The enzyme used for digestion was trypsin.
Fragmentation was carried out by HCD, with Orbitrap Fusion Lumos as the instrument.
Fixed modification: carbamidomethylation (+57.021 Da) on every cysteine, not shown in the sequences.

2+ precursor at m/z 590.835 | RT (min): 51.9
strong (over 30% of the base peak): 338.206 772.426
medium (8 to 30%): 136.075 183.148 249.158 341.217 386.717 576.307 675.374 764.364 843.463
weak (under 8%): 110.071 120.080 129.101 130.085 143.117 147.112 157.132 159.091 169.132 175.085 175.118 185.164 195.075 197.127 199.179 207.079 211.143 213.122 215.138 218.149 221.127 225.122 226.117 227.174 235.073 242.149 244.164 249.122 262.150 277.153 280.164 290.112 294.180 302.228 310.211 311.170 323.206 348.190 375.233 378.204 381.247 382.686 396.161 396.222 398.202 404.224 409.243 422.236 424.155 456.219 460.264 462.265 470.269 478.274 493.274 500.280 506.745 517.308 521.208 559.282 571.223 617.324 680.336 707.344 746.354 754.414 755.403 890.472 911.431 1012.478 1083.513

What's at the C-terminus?
It is arginine (R).

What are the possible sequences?
1) [Gln->pyro-Glu]-QLLAPVNSISR [confident]

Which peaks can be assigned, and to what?
175.118  y1
262.150  y2
375.233  y3
462.265  y4
576.307  y5
675.374  y6
772.426  y7
386.717  y7²⁺
843.463  y8
422.236  y8²⁺
225.122  b2
338.206  b3
409.243  b4
559.282  y5-NH3
754.414  y7-H2O
755.403  y7-NH3
378.204  y7-NH3²⁺
470.269  y9-NH3²⁺
197.127  a2
310.211  a3
381.247  a4
199.179  internal-LL-CO
227.174  internal-LL
311.170  internal-PVN
398.202  internal-PVNS